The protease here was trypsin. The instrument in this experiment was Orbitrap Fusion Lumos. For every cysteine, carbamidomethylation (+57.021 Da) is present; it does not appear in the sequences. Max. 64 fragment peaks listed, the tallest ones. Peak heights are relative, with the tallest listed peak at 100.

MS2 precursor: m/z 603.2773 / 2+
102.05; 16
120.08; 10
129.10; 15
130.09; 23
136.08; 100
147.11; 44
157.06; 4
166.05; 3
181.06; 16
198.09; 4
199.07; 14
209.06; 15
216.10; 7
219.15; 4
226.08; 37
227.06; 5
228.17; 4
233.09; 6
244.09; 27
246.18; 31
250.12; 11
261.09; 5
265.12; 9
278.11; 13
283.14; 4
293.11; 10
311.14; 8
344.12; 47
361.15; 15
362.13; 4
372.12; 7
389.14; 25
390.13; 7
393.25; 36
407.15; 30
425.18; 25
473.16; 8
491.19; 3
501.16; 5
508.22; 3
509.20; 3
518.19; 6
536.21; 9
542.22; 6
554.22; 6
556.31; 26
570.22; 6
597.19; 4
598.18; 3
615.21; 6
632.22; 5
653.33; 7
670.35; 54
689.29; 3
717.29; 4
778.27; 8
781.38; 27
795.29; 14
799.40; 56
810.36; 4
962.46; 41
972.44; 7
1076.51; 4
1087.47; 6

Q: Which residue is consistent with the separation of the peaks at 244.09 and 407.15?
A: The residue mass of tyrosine (Y) is 163.06, which matches the gap of 163.06.

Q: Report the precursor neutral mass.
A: 1204.540 Da, obtained as 2 × (m/z − 1.00728).

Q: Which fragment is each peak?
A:
147.11 → y1
246.18 → y2
393.25 → y3
556.31 → y4
670.35 → y5
799.40 → y6
962.46 → y7
1076.51 → y8
244.09 → b2
407.15 → b3
129.10 → y1-H2O
130.09 → y1-NH3
228.17 → y2-H2O
653.33 → y5-NH3
781.38 → y6-H2O
226.08 → b2-H2O
227.06 → b2-NH3
389.14 → b3-H2O
390.13 → b3-NH3
518.19 → b4-H2O
632.22 → b5-H2O
795.29 → b6-H2O
102.05 → a1
216.10 → a2
250.12 → internal-NY-CO
265.12 → internal-YE-CO
278.11 → internal-NY
283.14 → internal-YF-CO
293.11 → internal-YE
311.14 → internal-YF
425.18 → internal-NYF
554.22 → internal-ENYF
570.22 → internal-YENY
120.08 → imm. F
136.08 → imm. Y

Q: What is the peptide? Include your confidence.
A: ENYENYFVK (0.99)

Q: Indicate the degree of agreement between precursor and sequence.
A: The theoretical m/z is 603.2773, which gives an error of 0.0 ppm.

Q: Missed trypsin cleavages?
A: No.

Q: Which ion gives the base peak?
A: The ion imm. Y accounts for m/z 136.08: the immonium ion of tyrosine.

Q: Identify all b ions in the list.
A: b2 and b3.